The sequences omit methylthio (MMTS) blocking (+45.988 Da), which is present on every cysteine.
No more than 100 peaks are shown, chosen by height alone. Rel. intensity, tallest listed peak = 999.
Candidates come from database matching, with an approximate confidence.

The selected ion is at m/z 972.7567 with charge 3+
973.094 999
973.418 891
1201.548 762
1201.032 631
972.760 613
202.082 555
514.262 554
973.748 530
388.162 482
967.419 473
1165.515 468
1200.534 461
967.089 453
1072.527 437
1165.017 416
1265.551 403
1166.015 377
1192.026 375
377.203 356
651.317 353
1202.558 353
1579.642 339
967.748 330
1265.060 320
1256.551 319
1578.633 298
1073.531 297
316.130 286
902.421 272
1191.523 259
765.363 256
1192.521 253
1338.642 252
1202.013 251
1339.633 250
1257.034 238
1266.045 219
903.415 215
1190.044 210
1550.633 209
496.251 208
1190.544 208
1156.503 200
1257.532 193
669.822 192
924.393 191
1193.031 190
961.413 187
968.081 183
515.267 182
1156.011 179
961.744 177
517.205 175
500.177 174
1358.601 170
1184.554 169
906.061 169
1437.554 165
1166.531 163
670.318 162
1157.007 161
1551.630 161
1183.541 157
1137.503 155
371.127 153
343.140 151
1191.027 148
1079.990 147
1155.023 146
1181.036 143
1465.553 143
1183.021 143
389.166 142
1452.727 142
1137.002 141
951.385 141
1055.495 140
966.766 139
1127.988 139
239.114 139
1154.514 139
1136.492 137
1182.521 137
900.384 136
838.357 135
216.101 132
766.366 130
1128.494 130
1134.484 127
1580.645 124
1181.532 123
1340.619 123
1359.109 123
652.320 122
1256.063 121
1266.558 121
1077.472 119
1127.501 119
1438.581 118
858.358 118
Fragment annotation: no assignments
Best match: no confident match
Neutral mass: 2915.248 Da

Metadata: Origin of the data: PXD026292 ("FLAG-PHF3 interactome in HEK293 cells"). The sample comes from Homo sapiens. Recorded for this sample: strain: HEK293T; material: cells (anti-FLAG immunoprecipitate); treatment: empty vector control; time: 48 h after transfection; extract: glycine eluate, trypsin digest. Enzyme used for proteolysis: trypsin. Fragment spectra were generated by HCD and measured on Q Exactive.